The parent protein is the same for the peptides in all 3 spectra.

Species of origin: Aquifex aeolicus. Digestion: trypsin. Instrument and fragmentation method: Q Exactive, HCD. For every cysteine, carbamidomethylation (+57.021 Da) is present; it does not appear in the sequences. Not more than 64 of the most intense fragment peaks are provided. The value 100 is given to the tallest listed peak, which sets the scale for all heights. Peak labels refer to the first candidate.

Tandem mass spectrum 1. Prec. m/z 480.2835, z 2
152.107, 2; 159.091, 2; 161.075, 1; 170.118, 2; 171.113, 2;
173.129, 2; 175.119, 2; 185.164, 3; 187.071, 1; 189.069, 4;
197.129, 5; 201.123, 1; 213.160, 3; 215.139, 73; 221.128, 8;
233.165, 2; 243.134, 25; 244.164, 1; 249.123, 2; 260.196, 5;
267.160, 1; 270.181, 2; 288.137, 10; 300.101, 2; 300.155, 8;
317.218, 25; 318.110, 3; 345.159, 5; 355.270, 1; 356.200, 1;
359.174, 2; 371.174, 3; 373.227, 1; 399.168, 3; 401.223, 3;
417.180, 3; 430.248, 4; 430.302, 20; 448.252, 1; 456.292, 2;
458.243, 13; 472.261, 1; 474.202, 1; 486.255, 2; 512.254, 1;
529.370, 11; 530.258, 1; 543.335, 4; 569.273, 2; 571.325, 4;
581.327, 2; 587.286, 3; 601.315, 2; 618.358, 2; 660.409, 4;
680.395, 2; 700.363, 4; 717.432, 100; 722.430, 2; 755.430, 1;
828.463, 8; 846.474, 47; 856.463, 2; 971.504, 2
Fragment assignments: {"GM-28 internal": 161.075, "IG internal": 171.113, "VI-28 internal": 185.164, "EG internal": 187.071, "GM internal": 189.069, "VI internal": 213.160, "a2": 215.139, "b2": 243.134, "y2": 260.196, "VIG internal": 270.181, "GMV internal": 288.137, "EGM-18 internal": 300.101, "b3": 300.155, "y3": 317.218, "EGM internal": 318.110, "GMVI internal": 401.223, "EGMV internal": 417.180, "y4": 430.302, "b5-18": 512.254, "y5": 529.370, "b5": 530.258, "y6": 660.409, "b7": 700.363, "y7": 717.432, "y8-18": 828.463, "y8": 846.474}
Possible sequences:
- LEGMVIGIK - 99%

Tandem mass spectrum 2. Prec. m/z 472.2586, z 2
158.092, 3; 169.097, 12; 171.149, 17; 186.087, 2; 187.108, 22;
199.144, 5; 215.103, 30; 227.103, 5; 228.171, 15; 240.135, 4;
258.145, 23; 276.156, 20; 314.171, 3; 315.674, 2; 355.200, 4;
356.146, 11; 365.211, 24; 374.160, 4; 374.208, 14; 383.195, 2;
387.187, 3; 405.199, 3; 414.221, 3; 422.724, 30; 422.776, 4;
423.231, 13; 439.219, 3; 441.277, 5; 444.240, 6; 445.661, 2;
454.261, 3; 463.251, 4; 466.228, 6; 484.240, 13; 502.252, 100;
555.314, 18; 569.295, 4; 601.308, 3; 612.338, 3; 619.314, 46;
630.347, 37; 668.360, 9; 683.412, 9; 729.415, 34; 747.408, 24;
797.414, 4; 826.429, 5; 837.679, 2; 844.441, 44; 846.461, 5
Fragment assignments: {"a2": 187.108, "b2": 215.103, "PE internal": 227.103, "VK internal": 228.171, "y2-18": 258.145, "y2": 276.156, "b3": 314.171, "y5^2+": 315.674, "KPE internal": 355.200, "PEE internal": 356.146, "y6^2+": 365.211, "y3-18": 387.187, "y3": 405.199, "y7^2+": 422.724, "precursor-18^2+": 463.251, "y4-18": 484.240, "y4": 502.252, "y5-18": 612.338, "y5": 630.347, "b6": 668.360, "y6": 729.415, "y7-18": 826.429, "y7": 844.441}
Possible sequences:
- VDVKPEEK - 99%

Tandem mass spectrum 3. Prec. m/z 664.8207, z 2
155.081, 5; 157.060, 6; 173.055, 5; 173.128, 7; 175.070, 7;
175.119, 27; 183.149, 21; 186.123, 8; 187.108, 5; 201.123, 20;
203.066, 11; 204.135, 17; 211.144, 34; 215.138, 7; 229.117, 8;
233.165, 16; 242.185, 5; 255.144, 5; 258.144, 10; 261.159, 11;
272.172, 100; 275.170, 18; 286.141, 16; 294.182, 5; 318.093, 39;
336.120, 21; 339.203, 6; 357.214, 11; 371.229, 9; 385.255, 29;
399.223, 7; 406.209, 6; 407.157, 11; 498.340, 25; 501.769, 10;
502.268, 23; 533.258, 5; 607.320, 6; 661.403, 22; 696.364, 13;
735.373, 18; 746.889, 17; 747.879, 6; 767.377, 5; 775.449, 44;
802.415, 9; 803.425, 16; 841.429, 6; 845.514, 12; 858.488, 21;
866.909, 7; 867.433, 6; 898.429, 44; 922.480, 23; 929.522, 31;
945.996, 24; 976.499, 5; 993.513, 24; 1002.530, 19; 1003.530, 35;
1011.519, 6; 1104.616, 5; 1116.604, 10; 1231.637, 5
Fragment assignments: {"b2": 173.055, "y1": 175.119, "y2-17": 255.144, "y2": 272.172, "b3": 336.120, "y3": 385.255, "b4": 407.157, "y4": 498.340, "y5": 661.403, "y6": 775.449, "y7-64": 858.488, "y7": 922.480, "y8-64": 929.522, "y8-17": 976.499, "y8": 993.513}
Possible sequences:
- DGYAM(ox)NYLIPR - 99%

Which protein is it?
Large ribosomal subunit protein bL9 (rplI, O67830).

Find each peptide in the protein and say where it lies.
DGYAMNYLIPR (23-33), LEGMVIGIK (72-80), VDVKPEEK (142-149).

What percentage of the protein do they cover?
A total of 28 of 149 residues (19%).